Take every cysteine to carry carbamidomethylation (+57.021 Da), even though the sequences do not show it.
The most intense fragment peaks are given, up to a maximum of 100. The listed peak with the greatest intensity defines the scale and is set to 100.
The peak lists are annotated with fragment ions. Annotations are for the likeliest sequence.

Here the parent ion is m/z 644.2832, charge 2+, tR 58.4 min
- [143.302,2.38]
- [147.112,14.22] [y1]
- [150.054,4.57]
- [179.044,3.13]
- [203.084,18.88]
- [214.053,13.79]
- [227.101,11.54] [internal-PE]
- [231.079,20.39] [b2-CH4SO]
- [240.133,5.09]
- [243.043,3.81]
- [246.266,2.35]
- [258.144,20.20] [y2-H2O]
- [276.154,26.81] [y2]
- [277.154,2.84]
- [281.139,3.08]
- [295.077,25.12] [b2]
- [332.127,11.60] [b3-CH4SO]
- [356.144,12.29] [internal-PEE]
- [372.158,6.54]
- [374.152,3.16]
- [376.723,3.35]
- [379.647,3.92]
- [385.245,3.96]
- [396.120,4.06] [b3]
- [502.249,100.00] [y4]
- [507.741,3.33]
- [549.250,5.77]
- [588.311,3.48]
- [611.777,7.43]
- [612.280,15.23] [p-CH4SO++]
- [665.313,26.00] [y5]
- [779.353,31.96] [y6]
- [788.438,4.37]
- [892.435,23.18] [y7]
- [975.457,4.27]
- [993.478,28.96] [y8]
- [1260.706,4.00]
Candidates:
1. M(ox)M(ox)TLNYPEEK - 99%
Mods: oxidation on M1 and oxidation on M2 | Formula: C54H86N12O20S2 | Intensity explained: 77% | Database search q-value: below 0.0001 | Protein match: NADH-quinone oxidoreductase subunit I (nuoI, Q6MIR9) | Species: Bdellovibrio bacteriovorus | Neutral mass: 1286.552 Da

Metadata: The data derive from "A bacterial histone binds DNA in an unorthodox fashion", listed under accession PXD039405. Sample details: organism: Bdellovibrio bacteriovorus; material: cells; extract: whole cell extract; method: Q Exactive, HCD, 120 min gradient. Proteolysis: trypsin. These are HCD spectra.